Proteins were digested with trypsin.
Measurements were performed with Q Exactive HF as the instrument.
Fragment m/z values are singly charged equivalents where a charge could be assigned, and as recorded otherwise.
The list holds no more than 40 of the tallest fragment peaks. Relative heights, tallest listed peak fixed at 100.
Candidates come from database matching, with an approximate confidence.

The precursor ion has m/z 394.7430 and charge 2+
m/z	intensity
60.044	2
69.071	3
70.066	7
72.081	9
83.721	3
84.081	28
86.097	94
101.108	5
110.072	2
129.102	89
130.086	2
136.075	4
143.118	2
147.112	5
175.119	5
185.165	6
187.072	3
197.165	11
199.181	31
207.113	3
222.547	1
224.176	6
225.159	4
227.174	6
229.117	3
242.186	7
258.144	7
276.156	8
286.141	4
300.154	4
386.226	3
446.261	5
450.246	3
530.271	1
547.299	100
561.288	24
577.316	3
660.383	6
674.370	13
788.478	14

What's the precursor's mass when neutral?
Multiplying (m/z − 1.00728) by 2 gives a neutral mass of 787.471 Da.

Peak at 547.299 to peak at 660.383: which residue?
They sit 113.084 apart, and that matches leucine or isoleucine (L/I) (residue mass 113.084).

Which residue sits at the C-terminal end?
Arginine, R.

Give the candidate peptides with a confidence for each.
KLIGMAR (85%); alternatively something unlisted (15%)

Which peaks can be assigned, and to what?
immonium K-NH3 (84.08); immonium L/I (86.10); a1 (101.11); y1 (175.12); internal LI-CO (199.18); b2-H2O (224.18); b2-NH3 (225.16); internal LI (227.17); b2 (242.19); p-NH3²⁺ (386.23); y5-NH3 (530.27); y5 (547.30); y6 (660.38); p (788.48)

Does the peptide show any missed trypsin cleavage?
The count is 1, after K1.

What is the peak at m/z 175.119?
Ion y1 is the peak at m/z 175.119: the last residue (R), charge 1+.

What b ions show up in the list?
b2.